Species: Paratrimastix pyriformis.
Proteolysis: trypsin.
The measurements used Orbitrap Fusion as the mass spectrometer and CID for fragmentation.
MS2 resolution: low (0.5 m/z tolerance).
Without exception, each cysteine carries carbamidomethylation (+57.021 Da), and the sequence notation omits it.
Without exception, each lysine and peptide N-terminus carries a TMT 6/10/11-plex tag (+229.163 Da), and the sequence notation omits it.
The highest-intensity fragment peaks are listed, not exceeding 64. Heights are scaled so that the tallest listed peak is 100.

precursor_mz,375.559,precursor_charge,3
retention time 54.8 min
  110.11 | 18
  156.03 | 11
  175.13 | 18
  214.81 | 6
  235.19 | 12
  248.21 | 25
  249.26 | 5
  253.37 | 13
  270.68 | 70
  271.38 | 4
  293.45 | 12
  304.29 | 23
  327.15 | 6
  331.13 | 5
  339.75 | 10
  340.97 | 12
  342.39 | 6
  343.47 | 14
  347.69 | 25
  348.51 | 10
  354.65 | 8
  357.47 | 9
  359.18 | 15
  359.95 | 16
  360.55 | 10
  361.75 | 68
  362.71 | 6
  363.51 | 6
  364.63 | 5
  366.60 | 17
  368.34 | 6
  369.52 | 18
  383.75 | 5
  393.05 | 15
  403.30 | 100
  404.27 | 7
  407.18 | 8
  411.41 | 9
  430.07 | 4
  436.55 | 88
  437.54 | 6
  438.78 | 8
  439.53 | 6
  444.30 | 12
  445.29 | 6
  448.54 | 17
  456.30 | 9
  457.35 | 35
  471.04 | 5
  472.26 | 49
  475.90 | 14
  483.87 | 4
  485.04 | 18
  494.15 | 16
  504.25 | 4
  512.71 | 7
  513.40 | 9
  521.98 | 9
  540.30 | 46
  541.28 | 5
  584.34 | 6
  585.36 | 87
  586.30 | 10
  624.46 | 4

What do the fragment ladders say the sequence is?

The precursor sits at m/z 375.559 with charge 3+, so the neutral mass is 1123.655 Da.

y ladder, starting at 19.018 for water plus a proton, read from the C-terminus:
y1 175.13: +156.11 = R
y2 304.29: +129.16 = E
y3 403.30: +99.01 = V
y4 540.30: +137.00 = H
Last y ion to MH+: 584.36 = residues left unassigned

b ladder as read from the N-terminus, with a proton (1.007) as the base:
b1 359.18: +358.17 = E with the terminal +229.16
b2 472.26: +113.08 = L/I
b3 585.36: +113.10 = L/I

Assigned peptide EILHVER, theoretical mass 1123.655 Da. These steps cannot tell L from I.

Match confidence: near certain
Explained peaks: 175.13 y1; 304.29 y2; 403.30 y3; 540.30 y4; 270.68 y4^2; 327.15 y5^2; 383.75 y6^2; 359.18 b1; 472.26 b2; 585.36 b3; 361.75 b4^2; 411.41 b5^2; 475.90 b6^2; 331.13 a1; 444.30 a2; 110.11 imm(H); 404.27 y3 iso1; 541.28 y4 iso1; 586.30 b3 iso1